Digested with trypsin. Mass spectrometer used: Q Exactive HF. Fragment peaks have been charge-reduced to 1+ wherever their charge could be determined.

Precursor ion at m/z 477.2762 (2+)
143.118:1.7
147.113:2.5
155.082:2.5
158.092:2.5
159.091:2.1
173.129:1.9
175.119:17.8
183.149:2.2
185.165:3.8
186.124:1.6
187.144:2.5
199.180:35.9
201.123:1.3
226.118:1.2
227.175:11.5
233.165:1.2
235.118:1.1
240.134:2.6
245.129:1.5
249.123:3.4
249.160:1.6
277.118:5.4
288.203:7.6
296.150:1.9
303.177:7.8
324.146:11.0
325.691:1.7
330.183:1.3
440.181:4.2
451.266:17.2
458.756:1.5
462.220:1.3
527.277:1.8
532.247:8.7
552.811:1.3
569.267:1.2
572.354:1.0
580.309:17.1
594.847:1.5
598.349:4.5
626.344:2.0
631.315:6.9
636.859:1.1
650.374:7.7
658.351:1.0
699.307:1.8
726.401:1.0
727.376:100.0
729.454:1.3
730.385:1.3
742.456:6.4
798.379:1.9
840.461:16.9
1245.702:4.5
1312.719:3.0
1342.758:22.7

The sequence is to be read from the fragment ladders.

The precursor m/z of 477.2762 at charge 2+ translates to a neutral mass of 952.538 Da.

Reading the y ions from the C-terminus, with water plus a proton (19.018) as the start:
y1 175.119: +156.101 = R
y2 288.203: +113.084 = L/I
y3 451.266: +163.063 = Y
y4 580.309: +129.043 = E
y5 727.376: +147.067 = F
y6 840.461: +113.085 = L/I
Final y -> MH+: 113.08 = L/I

Answer: the peptide is LLFEYLR, with calculated mass 952.538 Da. The masses do not tell L from I, so that choice is not read from the ladders.

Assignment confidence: almost certain, 99%
Peak identities: 158.092 [y1-NH3]; 175.119 [y1]; 199.180 [a2]; 227.175 [b2]; 249.123 [internal-FE-CO]; 277.118 [internal-FE]; 288.203 [y2]; 440.181 [internal-FEY]; 451.266 [y3]; 580.309 [y4]; 727.376 [y5]; 840.461 [y6]